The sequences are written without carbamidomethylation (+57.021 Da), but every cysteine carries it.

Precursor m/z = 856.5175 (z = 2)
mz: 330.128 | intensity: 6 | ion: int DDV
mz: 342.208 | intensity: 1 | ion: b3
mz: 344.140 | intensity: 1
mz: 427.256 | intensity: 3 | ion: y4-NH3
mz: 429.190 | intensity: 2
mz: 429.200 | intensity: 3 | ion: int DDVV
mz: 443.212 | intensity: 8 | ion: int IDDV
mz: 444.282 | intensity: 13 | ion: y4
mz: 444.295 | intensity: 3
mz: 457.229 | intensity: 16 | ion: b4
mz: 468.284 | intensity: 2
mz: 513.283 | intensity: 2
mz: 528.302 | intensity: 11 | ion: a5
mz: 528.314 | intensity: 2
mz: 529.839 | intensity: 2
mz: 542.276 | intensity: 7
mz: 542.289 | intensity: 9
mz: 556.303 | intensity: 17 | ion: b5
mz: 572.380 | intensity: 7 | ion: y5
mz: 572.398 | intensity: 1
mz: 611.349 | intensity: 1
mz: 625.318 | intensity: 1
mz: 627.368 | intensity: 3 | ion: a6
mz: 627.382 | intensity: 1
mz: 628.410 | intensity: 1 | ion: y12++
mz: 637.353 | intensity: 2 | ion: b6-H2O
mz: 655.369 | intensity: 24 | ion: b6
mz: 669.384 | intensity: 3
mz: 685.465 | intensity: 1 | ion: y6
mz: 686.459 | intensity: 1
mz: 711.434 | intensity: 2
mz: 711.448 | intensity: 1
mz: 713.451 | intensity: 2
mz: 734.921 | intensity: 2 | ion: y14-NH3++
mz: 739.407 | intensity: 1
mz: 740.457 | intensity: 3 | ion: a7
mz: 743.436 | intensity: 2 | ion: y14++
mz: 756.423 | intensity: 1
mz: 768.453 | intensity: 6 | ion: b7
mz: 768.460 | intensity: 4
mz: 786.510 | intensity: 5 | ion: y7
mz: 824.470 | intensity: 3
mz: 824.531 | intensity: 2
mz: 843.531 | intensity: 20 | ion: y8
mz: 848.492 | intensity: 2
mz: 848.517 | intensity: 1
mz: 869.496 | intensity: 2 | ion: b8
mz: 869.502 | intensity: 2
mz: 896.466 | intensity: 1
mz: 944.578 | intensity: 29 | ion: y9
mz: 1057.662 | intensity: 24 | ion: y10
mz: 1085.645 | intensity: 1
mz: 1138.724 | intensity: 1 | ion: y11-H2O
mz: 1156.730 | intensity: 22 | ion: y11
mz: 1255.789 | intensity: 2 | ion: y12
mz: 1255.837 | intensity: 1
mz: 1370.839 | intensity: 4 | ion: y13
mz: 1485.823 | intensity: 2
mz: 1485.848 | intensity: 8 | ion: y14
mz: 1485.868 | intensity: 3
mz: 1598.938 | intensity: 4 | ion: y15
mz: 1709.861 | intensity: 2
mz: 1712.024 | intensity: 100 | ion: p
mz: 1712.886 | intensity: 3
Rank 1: LIDDVVITGTIKPISK
Assignment confidence: confident, 99%
Modified residues: none
Calculated monoisotopic mass: 1711.0131 Da
Share of listed intensity explained: 83%
Bond coverage: 12 of 15
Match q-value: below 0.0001

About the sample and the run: The sample originates from Chryseobacterium nematophagum. Conditions of this sample: material: culture supernatant (secreted proteins); time: overnight culture; extract: TCA precipitation. The protein sample was treated with trypsin for digestion. These spectra were measured on timsTOF HT.